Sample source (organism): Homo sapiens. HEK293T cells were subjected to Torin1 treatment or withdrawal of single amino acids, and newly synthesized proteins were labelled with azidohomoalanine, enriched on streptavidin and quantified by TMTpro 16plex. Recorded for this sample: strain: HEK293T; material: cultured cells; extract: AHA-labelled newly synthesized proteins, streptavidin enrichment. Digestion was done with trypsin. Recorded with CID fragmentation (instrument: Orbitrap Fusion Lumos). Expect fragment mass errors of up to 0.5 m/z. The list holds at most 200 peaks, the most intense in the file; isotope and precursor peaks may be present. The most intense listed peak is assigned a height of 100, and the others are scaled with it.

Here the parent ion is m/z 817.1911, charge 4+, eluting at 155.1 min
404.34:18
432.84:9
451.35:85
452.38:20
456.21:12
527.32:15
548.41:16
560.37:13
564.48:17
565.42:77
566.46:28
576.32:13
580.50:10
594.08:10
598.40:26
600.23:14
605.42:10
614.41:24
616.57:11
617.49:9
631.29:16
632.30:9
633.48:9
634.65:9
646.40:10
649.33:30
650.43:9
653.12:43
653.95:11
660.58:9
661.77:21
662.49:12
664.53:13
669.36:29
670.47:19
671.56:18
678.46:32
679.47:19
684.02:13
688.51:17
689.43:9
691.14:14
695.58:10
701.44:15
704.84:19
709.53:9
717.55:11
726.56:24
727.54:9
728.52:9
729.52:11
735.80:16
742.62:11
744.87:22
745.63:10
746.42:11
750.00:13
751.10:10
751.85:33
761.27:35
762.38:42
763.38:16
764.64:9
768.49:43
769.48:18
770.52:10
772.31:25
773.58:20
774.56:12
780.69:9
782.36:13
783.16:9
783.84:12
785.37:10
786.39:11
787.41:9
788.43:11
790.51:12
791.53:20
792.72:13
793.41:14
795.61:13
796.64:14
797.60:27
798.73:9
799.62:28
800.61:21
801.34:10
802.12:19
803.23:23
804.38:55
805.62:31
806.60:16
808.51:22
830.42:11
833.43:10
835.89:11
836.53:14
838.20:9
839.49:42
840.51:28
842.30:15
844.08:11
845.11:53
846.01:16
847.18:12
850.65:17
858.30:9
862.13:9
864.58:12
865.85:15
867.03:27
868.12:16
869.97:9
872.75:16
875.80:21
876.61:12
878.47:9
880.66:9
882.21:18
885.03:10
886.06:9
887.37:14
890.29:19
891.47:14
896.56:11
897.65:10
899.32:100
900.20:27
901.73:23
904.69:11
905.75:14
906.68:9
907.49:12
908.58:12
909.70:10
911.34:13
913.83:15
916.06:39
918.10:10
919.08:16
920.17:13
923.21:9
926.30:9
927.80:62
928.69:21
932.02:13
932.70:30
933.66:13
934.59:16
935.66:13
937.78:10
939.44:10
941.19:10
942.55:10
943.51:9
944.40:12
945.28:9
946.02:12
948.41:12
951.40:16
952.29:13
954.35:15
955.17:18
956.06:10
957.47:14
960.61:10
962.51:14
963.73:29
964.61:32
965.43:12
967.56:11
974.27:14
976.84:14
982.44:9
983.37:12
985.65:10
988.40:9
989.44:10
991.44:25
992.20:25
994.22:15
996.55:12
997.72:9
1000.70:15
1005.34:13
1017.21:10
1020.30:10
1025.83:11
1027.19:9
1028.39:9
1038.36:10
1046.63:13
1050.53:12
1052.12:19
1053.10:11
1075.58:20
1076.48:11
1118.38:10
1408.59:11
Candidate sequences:
1. (ac)-AATAVAAAVAGTESAQGPPGPAASLELWLNK(tmtpro) (0.90)
Modifications: acetylation on the N-terminus and a TMTpro tag on K31; Molecular formula: C139[13C]7H234N36[15N]2O46; Precursor error: +1.2 ppm; Share of listed intensity explained: 20%; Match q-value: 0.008
Interpreted peaks:
451.35 y1
452.38 y1 iso1
456.21 b5
527.32 b6
565.42 y2
566.46 y2 iso1
598.40 b7
669.36 b8
678.46 y3
679.47 y3 iso1
768.49 b9
769.48 b9 iso1
839.49 b10
840.51 b10 iso1
864.58 y4
896.56 b11
899.32 y14++
927.80 y15++
1027.19 y17++